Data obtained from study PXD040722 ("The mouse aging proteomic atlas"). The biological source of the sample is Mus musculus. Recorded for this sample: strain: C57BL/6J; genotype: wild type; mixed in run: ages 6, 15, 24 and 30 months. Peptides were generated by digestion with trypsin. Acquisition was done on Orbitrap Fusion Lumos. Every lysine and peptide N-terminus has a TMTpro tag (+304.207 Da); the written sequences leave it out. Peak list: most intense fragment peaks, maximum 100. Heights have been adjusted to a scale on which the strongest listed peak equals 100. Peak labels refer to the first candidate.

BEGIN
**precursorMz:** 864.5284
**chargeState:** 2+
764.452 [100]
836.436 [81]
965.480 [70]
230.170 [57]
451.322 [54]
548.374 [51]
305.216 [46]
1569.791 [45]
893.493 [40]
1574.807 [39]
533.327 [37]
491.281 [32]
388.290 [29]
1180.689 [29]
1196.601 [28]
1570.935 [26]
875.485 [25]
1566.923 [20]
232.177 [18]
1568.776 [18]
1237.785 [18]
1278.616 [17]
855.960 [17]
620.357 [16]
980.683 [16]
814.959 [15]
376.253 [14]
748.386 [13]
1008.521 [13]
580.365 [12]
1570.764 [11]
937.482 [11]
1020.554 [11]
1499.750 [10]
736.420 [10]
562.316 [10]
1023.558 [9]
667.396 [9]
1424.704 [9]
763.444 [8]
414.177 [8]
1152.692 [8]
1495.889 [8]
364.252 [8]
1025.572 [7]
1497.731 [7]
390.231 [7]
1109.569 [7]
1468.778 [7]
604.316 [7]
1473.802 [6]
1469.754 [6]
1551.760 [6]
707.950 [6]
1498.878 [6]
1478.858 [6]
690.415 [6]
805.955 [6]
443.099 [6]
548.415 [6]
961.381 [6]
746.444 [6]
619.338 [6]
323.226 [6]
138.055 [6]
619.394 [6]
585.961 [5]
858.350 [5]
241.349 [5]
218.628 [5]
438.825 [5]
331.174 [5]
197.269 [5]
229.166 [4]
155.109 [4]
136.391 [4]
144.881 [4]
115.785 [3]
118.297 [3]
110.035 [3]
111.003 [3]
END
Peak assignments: 451.322 y1, 548.374 y2, 980.683 y3, 1237.785 y6, 619.394 y6^2, 376.253 b1, 491.281 b2, 562.316 b3, 619.338 b4, 748.386 b5, 1180.689 b6, 1152.692 a6, 305.216 tag ion
Top candidate: ADAGEKPK, probability 99%
Mods: only the fixed ones
Calculated monoisotopic mass: 1727.0399 Da
Matched intensity: 23%
Backbone bonds with an ion: 7 of 7
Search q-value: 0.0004
Protein: Glutamine--tRNA ligase (Qars1, Q8BML9)
Residues whose order the peaks leave open: none